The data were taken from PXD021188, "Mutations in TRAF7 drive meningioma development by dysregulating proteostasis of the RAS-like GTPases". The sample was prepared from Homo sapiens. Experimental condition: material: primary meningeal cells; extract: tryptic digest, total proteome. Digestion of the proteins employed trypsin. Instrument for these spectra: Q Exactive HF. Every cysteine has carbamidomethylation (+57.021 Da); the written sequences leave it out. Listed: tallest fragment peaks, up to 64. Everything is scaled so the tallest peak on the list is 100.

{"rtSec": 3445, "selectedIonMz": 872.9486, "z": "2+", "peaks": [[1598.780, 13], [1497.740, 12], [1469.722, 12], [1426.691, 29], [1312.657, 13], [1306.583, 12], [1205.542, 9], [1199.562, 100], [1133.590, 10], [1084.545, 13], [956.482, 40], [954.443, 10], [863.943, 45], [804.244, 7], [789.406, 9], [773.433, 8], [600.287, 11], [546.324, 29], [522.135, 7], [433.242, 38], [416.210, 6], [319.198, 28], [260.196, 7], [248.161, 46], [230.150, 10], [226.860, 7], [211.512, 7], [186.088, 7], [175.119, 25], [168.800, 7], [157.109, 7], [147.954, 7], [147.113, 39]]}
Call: AAQTAERLDQDINATK - highly likely
Modifications: none; Intensity explained: 78%; Bonds covered: 7 of 15; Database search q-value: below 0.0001; Protein match: Cdc42-interacting protein 4 (TRIP10, Q15642); Location: 151-166; Taxon: Homo sapiens; Residues whose order the peaks leave open: A1-D9
Labelled peaks: 1199.562 b11; 248.161 y2; 863.943 precursor-H2O++; 956.482 b9; 147.113 y1; 433.242 y4; 546.324 y5; 1426.691 b13; 319.198 y3; 1312.657 b12; 1084.545 b10; 1598.780 b15; 1497.740 b14; 600.287 b11++; 230.150 y2-H2O; 789.406 y7; 186.088 internal-NA; 416.210 y4-NH3